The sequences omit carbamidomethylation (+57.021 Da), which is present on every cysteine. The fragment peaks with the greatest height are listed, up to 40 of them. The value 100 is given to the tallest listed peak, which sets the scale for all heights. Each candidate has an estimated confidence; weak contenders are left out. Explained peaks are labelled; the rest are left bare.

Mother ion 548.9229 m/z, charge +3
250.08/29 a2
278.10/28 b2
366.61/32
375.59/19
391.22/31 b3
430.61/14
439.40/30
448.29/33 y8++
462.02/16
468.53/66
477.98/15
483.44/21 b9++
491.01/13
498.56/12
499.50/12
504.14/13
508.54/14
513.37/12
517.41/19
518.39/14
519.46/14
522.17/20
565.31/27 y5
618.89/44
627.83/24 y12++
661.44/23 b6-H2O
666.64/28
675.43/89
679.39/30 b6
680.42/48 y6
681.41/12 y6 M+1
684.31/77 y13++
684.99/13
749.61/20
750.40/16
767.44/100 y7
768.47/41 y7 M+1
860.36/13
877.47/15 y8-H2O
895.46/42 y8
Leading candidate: NYISNSAQSN[+0.9840]GTLM[+15.9949]K 98%
Molecular formula: C67H109N19O27S
Error: +0.5 ppm

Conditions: Organisms in this study: Mus musculus and Rattus norvegicus. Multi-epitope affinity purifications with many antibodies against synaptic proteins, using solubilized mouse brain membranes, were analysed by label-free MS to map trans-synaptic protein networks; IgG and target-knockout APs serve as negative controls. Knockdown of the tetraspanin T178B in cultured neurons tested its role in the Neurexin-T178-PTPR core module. Conditions of this sample: material: brain membrane fraction; treatment: affinity purification with anti-NRX1-3; method: Orbitrap Elite, CID top10. The protein sample was treated with trypsin for digestion. Fragmentation mode: CID. Low-resolution MS/MS; allow 0.5 m/z on fragment masses.